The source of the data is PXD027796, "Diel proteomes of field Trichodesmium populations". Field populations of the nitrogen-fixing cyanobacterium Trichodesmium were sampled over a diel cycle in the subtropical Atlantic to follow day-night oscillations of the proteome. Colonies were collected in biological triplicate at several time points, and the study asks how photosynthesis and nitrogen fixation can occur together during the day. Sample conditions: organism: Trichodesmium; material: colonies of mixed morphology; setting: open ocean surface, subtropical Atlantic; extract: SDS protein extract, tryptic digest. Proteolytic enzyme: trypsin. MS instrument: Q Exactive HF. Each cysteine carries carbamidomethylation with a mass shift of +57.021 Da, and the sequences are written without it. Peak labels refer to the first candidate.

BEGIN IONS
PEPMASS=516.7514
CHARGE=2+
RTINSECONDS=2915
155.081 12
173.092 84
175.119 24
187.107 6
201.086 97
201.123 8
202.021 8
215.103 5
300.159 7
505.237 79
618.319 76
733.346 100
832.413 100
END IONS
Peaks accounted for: 175.119 -> y(1); 505.237 -> y(4); 618.319 -> y(5); 733.346 -> y(6); 832.413 -> y(7); 201.086 -> b(2); 300.159 -> b(3); 173.092 -> a(2); 187.107 -> int. VD-CO; 201.123 -> int. IS; 215.103 -> int. VD
Peptide call: AEVDISNER (0.99)
Precursor error: -0.1 ppm | Matched intensity: 97% | Backbone bonds with an ion: 5 of 8 | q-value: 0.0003 | Neutral mass: 1031.488 Da